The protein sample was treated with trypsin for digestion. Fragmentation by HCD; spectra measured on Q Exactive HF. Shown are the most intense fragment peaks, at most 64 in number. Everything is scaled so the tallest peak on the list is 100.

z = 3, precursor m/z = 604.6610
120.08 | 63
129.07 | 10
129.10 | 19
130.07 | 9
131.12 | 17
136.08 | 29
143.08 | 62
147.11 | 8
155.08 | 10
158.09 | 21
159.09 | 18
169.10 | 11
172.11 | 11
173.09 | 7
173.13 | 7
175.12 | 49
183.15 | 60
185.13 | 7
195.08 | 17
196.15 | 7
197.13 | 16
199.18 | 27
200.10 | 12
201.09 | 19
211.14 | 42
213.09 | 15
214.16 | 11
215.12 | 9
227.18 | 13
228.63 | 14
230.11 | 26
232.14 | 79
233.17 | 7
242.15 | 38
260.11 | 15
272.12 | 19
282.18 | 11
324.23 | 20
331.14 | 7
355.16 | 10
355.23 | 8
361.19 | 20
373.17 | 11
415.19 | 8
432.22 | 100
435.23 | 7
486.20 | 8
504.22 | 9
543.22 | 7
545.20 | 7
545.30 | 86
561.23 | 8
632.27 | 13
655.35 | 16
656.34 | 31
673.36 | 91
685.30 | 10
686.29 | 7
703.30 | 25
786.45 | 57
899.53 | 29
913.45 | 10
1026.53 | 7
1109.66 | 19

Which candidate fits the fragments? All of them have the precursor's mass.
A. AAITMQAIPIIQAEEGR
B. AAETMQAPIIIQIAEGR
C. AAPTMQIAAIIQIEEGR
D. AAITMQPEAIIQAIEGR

Result: B, AAETMQAPIIIQIAEGR. Compare the matched b and y ions: 4 for A, 16 for B, 4 for C and 10 for D.

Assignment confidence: firm
What each peak is: y4 (432.22), y6 (673.36), y5 (545.30), y2 (232.14), b2 (143.08), int. PI-CO (183.15), y7 (786.45), y1 (175.12), int. PI (211.14), int. IQ (242.15), y6-NH3 (656.34), y8 (899.53), int. II-CO (199.18), b7 (703.30), y1-NH3 (158.09), int. PII (324.23), int. AE (201.09), b3 (272.12), y10 (1109.66), y6-H2O (655.35), int. MQ (260.11), int. II (227.18), b6 (632.27), int. QA (200.10), int. IQ-CO (214.16), int. API (282.18), int. AP (169.10), int. QA-CO (172.11), b4 (373.17), b9 (913.45), b7-H2O (685.30), b4-H2O (355.16), y2-NH3 (215.12), b5 (504.22), b5-H2O (486.20), int. IIQ (355.23), y4-NH3 (415.19), int. AE-CO (173.09), b10 (1026.53), int. IA (185.13), int. MQA (331.14)